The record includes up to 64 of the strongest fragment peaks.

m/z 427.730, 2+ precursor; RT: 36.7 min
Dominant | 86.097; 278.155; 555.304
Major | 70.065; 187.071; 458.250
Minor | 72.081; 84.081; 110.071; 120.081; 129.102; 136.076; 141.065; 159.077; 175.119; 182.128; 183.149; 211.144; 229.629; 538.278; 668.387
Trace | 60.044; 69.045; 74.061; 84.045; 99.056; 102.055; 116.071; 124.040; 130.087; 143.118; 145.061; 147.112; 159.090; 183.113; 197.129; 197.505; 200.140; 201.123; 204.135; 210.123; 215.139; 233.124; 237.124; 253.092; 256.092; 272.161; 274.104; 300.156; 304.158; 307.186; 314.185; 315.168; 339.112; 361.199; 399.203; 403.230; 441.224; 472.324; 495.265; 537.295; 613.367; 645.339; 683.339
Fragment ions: y1 +R 175.119, y2 +W 361.199, y3 +P 458.250, y4 +P 555.304, y4(2+) 278.155, y5 +L 668.387, b2 +GE 187.071, b3 +L 300.156, y3-NH3 441.224, y4-H2O 537.295, y4-NH3 538.278, a2 159.077, a3 272.161, internal LP-CO 183.149, internal LP 211.144, immonium P 70.065, immonium E-H2O 84.045, immonium L/I 86.097, immonium E 102.055, immonium W 159.090
Peptide call: GELPPWR
Chance of being right: 98%
Mods: none; Molecular formula: C40H59N11O10; Calculated monoisotopic mass: 853.4446 Da; Matched intensity: 72%; Bond coverage: 5 of 6; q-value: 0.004; Protein match: Uncharacterized protein (SMACR_02933, A0A8S8ZYJ9); Residues: 219-225; Taxon: Sordaria macrospora; Observed mass: 853.445 Da; Specificity: one end was not made by the enzyme; Order not fixed by the main ion series: G1-E2

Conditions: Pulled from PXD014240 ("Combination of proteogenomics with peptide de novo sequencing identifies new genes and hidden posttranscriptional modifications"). The sample was sourced from Sordaria macrospora. Experimental condition: strain: R19027 (wild type); genotype: wild type; genome: PRJNA391581; material: mycelium; time: 7 days; medium: BMM liquid medium; method: trypsin digestion, pH 8. Proteolysis: trypsin.